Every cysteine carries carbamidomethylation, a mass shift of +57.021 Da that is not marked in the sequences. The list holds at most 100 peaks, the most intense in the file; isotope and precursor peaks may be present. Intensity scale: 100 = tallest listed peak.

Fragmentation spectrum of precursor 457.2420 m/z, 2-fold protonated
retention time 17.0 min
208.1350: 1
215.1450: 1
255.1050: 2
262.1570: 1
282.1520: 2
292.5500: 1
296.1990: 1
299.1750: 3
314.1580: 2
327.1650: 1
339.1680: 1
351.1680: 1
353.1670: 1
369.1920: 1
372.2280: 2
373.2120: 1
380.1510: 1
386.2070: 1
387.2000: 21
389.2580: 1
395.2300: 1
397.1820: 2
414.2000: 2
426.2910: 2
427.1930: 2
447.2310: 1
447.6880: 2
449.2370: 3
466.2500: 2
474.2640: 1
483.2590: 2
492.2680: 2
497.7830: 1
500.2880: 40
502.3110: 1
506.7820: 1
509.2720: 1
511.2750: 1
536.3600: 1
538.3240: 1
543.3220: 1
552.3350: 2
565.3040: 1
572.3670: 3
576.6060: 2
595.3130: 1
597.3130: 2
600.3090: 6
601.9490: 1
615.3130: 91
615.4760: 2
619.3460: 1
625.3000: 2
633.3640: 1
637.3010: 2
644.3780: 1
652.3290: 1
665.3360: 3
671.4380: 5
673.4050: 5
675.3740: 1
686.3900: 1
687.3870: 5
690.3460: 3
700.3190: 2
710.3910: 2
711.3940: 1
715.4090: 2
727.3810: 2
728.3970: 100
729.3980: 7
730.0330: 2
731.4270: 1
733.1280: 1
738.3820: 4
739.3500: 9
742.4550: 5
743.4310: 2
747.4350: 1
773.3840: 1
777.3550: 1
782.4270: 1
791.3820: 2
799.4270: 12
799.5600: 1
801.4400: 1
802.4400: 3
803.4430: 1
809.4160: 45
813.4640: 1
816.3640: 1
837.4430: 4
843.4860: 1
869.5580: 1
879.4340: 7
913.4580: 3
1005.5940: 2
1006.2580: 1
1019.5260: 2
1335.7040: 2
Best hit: NALDIPDR [99%]
Chemical formula: C38H64N12O14 | Theoretical neutral mass: 912.4665 Da | Bonds covered: 6 of 7 | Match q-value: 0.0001 | Measured neutral mass: 912.469 Da
Peak annotations: [(387.2000, "y3"), (500.2880, "y4"), (615.3130, "y5"), (728.3970, "y6"), (799.4270, "y7"), (299.1750, "b3"), (414.2000, "b4"), (739.3500, "b7"), (369.1920, "y3-H2O"), (483.2590, "y4-NH3"), (597.3130, "y5-H2O"), (710.3910, "y6-H2O"), (509.2720, "b5-H2O"), (386.2070, "a4"), (711.3940, "y6-H2O 13C"), (729.3980, "y6 13C")]

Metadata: The sample was taken from Phytophthora nicotianae. Conditions of this sample: material: zoospore flagella membrane fraction; time: zoospore stage; medium: V8 liquid medium, then 2% water agar for 7 days, zoospores released in water; extract: membrane-enriched (Mem-PER), SDS-PAGE gel band in-gel tryptic digest. Cleavage enzyme: trypsin. Data were collected on timsTOF Pro.